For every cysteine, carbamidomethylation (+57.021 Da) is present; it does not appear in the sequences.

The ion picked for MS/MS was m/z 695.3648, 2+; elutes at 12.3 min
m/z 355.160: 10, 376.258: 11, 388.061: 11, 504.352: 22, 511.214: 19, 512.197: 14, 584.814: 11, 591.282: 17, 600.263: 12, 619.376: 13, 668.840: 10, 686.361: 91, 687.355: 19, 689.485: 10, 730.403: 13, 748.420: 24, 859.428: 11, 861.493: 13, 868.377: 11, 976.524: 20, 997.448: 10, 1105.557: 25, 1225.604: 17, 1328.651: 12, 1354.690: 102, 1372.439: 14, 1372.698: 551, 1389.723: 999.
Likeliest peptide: QGVEDLEDKKTK
Chance of being right: 0.90
Modifications: none; Taxon: Flavobacterium johnsoniae; Residues the ladder does not order: Q1-V3, K10-K12
Labelled peaks:
376.258  y3
504.352  y4
511.214  b5-H2O
512.197  b5-NH3
619.376  y5
686.361  precursor-H2O(2+)
730.403  y6-H2O
748.420  y6
861.493  y7
868.377  b8-H2O
976.524  y8
997.448  b9-NH3
1105.557  y9
1225.604  b11-H2O
1389.723  precursor

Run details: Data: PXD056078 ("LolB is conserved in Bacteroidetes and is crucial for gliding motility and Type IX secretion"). Organism: Flavobacterium johnsoniae. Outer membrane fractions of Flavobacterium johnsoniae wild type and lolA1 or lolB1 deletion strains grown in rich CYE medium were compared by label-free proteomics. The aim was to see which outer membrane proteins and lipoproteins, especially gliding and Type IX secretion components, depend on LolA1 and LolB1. The enzyme used for digestion was trypsin. Instrument of acquisition: timsTOF Pro.